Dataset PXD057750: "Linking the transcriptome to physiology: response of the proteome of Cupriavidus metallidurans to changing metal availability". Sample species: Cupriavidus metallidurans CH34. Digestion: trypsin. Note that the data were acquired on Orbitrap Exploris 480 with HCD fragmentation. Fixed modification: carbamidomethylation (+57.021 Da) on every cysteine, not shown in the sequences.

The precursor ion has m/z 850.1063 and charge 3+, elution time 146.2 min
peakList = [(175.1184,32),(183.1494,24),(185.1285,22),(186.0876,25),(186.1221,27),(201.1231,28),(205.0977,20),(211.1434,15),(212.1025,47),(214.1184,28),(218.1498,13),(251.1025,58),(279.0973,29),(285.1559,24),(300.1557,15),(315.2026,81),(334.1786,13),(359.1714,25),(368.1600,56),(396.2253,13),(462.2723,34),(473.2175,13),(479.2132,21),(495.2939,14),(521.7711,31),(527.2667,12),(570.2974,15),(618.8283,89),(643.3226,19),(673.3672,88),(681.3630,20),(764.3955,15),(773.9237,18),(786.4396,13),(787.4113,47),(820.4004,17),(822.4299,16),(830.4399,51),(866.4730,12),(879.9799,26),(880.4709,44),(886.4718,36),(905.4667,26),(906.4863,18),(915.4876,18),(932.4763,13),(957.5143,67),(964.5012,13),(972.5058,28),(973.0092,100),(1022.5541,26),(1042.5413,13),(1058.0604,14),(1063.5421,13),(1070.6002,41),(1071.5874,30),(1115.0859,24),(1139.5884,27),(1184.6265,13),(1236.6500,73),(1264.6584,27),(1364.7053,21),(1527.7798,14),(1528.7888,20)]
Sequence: FGYLLDALQYGAPPHGGLAFGLDR (probable, 90%)
Modifications: none; Protein match: Aspartate--tRNA(Asp/Asn) ligase (aspS, Q1LRG2); Position in protein: 524-547; Residues whose order the peaks leave open: F1-G2, L4-Q9, G11-A12, L18-D23
Annotation: 618.8283 -> y12^2; 1236.6500 -> y12; 368.1600 -> b3; 830.4399 -> y8-H2O; 175.1184 -> y1; 521.7711 -> y10^2; 1139.5884 -> y11; 905.4667 -> y9; 1364.7053 -> y14; 205.0977 -> b2; 1528.7888 -> y15 isotope; 822.4299 -> b15^2; 764.3955 -> y15^2; 570.2974 -> y11^2; 300.1557 -> internal LDA; 1527.7798 -> y15; 334.1786 -> internal GYL; 396.2253 -> y7^2; 1042.5413 -> y10